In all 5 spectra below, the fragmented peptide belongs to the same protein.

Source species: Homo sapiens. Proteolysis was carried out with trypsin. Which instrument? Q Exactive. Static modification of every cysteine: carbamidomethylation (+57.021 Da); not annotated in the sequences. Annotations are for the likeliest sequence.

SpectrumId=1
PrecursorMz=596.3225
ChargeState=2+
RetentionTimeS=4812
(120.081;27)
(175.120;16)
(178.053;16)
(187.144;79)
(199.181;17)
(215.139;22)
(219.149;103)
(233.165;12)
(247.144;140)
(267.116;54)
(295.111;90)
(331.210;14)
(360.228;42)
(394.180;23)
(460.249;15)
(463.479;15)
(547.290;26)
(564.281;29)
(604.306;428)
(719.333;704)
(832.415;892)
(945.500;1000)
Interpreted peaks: 945.50 (y9); 832.42 (y8); 719.33 (y7); 604.31 (y6); 247.14 (b2); 219.15 (a2); 360.23 (b3); 120.08 (imm(F)); 547.29 (y5); 175.12 (y1); 460.25 (y4); 331.21 (y3)
ID: VFLLDGSEGVR
Match confidence: 99%

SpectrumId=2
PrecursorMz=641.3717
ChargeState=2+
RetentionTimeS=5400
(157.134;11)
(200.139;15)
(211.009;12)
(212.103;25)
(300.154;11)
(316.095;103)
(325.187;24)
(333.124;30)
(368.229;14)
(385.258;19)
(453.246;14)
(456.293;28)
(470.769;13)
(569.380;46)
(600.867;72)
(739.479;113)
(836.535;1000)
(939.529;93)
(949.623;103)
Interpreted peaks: 836.54 (y8); 739.48 (y7); 949.62 (y9); 316.10 (b3-NH3); 569.38 (y5); 333.12 (b3); 456.29 (y4); 385.26 (y3); 368.23 (y3-NH3)
ID: QGM(+15.99)LPGLLAPLR
Match confidence: 99%

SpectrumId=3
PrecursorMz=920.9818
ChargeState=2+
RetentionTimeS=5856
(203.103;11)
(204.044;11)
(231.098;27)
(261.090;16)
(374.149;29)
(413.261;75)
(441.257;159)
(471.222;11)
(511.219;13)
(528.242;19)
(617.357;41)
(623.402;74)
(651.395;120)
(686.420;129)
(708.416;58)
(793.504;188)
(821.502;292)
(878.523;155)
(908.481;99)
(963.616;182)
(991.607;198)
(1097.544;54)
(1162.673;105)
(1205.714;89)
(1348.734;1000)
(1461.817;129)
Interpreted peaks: 1348.73 (b15); 821.50 (b9); 991.61 (b11); 793.50 (a9); 963.62 (a11); 441.26 (b5); 878.52 (b10); 1461.82 (b16); 651.40 (b7); 1162.67 (b13); 413.26 (a5); 623.40 (a7); 708.42 (b8); 617.36 (b14²⁺); 231.10 (int TE); 261.09 (y2-H2O); 203.10 (int TE-CO)
ID: RGGAVPIGIGIGNADITEM
Match confidence: 99%

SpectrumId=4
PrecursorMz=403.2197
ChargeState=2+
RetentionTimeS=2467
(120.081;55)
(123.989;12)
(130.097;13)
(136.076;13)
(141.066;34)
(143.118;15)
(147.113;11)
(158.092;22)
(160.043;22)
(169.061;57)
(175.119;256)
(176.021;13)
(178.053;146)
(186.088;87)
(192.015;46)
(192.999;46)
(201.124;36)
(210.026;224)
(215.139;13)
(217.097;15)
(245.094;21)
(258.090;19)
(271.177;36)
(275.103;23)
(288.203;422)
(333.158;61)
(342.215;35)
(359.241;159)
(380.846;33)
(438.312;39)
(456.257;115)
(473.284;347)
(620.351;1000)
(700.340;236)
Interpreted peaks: 620.35 (y5); 288.20 (y2); 473.28 (y4); 175.12 (y1); 359.24 (y3); 456.26 (y4-NH3); 186.09 (b2); 333.16 (b3); 169.06 (b2-NH3); 120.08 (imm(F)); 271.18 (y2-NH3); 342.22 (y3-NH3); 158.09 (a2)
ID: ANFNAIR
Match confidence: 99%

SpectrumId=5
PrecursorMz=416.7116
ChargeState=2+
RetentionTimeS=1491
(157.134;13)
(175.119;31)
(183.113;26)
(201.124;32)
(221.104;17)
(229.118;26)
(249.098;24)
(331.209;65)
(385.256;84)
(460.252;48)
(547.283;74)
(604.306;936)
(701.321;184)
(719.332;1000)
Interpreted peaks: 719.33 (y7); 604.31 (y6); 701.32 (y7-H2O); 547.28 (y5); 331.21 (y3); 460.25 (y4); 201.12 (a2); 175.12 (y1); 229.12 (b2)
ID: LDGSEGVR
Match confidence: 99%

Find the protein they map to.
Collagen alpha-3(VI) chain (COL6A3, P12111).